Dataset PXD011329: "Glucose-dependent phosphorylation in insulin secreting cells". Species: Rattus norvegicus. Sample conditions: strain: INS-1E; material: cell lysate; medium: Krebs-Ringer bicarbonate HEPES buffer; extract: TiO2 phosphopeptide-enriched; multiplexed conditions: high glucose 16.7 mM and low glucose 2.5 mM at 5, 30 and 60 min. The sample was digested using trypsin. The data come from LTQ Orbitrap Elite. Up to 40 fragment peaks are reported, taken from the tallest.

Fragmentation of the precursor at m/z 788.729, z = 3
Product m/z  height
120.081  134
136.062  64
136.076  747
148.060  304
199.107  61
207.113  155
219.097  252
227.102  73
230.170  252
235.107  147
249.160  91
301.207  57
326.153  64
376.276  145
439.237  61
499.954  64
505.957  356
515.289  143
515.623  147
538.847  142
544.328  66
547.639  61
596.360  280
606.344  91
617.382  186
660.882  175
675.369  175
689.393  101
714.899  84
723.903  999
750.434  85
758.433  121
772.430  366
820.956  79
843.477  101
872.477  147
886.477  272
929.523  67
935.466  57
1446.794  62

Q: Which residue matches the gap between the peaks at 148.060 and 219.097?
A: The match is alanine (A): gap 71.037, residue mass 71.037.

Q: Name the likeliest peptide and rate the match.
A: (+229.16)-AASFLK(+229.16)DEGS(+79.97)PPMLYAE
Estimated confidence: 99%

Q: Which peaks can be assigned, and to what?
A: {"723.903": "b10-H3PO4++", "136.076": "imm. Y", "772.430": "b11-H3PO4++", "148.060": "y1", "596.360": "b7++", "886.477": "b13-H3PO4++", "230.170": "tag ion", "219.097": "y2", "660.882": "b8++", "207.113": "int. SF-CO", "235.107": "int. SF", "538.847": "b6++", "120.081": "imm. F", "689.393": "b9++", "606.344": "b4", "820.956": "b12-H3PO4++", "326.153": "int. PPM", "1446.794": "b10-H3PO4", "439.237": "int. PPML", "301.207": "b1", "935.466": "b13++"}